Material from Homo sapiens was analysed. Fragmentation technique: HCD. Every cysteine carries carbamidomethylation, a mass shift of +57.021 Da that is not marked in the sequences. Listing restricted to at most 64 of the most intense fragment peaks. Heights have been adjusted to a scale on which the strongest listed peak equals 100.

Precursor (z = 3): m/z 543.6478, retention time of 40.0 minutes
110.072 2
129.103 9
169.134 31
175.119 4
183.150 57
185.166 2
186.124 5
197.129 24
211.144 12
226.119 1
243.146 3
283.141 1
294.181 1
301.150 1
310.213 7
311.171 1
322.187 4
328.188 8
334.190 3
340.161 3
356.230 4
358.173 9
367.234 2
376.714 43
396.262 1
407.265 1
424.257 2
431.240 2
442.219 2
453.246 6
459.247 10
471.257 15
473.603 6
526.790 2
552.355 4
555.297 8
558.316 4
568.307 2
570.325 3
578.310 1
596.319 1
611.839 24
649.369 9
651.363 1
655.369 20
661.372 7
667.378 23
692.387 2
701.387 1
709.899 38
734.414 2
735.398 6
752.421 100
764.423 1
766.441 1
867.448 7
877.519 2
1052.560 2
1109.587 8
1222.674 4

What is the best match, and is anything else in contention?
PIPVLGGKDPPVHFR
Estimated confidence: high

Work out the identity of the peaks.
175.12: y1; 322.19: y2; 459.25: y3; 558.32: y4; 655.37: y5; 328.19: y5^2+; 752.42: y6; 376.71: y6^2+; 867.45: y7; 1052.56: y9; 526.79: y9^2+; 1109.59: y10; 555.30: y10^2+; 1222.67: y11; 611.84: y11^2+; 661.37: y12^2+; 709.90: y13^2+; 473.60: y13^3+; 766.44: y14^2+; 211.14: b2; 407.27: b4; 877.52: b9; 442.22: y3-NH3; 735.40: y6-NH3; 701.39: y13-NH3^2+; 183.15: a2; 169.13: int PV-CO; 186.12: int GK; 197.13: int PV; 243.15: int GGK; 294.18: int PPV; 301.15: int GKD; 310.21: int IPV; 334.19: int PVH; 356.23: int LGGK; 358.17: int GGKD; 367.23: int PVLG; 424.26: int PVLGG; 431.24: int PPVH; 552.36: int PVLGGK; 578.31: int PPVHF; 110.07: immonium H